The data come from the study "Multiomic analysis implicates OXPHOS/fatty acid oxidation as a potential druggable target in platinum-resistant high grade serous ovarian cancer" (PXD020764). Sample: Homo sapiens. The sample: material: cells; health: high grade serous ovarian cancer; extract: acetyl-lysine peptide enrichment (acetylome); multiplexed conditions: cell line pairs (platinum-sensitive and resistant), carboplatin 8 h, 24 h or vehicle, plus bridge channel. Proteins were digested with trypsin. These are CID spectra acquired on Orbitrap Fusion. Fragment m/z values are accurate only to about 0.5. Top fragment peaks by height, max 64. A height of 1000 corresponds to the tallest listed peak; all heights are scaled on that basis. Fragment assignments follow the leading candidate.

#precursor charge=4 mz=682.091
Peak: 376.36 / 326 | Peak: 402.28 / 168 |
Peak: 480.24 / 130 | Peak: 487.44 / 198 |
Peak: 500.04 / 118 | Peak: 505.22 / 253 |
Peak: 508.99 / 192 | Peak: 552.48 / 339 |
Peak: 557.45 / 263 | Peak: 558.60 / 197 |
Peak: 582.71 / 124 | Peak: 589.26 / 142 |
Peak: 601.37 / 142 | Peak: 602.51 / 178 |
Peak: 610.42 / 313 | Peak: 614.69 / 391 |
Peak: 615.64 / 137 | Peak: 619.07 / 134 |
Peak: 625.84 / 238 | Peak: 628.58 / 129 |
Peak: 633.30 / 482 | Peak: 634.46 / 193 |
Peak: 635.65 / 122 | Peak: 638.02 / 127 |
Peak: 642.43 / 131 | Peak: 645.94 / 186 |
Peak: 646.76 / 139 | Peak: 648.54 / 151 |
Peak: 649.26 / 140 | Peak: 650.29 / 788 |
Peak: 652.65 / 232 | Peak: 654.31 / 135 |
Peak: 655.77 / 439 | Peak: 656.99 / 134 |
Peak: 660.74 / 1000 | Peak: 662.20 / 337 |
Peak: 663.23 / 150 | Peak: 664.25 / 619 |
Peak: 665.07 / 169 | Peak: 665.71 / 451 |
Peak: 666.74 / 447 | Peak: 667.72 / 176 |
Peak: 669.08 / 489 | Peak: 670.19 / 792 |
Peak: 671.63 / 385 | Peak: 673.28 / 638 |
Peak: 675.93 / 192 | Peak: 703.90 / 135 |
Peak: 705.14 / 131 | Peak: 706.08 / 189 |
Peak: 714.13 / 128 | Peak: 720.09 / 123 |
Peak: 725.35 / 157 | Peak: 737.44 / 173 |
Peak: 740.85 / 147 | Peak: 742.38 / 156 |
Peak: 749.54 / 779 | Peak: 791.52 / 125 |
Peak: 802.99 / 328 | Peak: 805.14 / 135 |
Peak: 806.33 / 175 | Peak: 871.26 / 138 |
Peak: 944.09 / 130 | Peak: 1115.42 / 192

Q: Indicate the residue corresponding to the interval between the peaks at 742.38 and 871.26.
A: Observed difference: 128.88. Matching residue: glutamate (E). Residue mass: 129.04.

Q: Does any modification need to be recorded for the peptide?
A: Yes, as follows: a TMT 6/10/11-plex tag on the N-terminus, carbamidomethylation on C10, acetylation on K17 and a TMT 6/10/11-plex tag on K20.

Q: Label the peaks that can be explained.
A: y1 at 376.36, y2 at 505.22, y3 at 633.30, y8^2 at 552.48, y10^2 at 669.08, y11^2 at 749.54, y12^2 at 806.33, y15^3 at 662.20, b5 at 742.38, b6 at 871.26, b8 at 1115.42, b5-NH3 at 725.35, b12-H2O^2 at 802.99, y3 iso1 at 634.46

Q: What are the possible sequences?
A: (+229.16)-QEPGTEDEIC(+57.02)SFSGGVK(+42.01)QEK(+229.16)
Certainty: firm, 99%
Runners-up: none found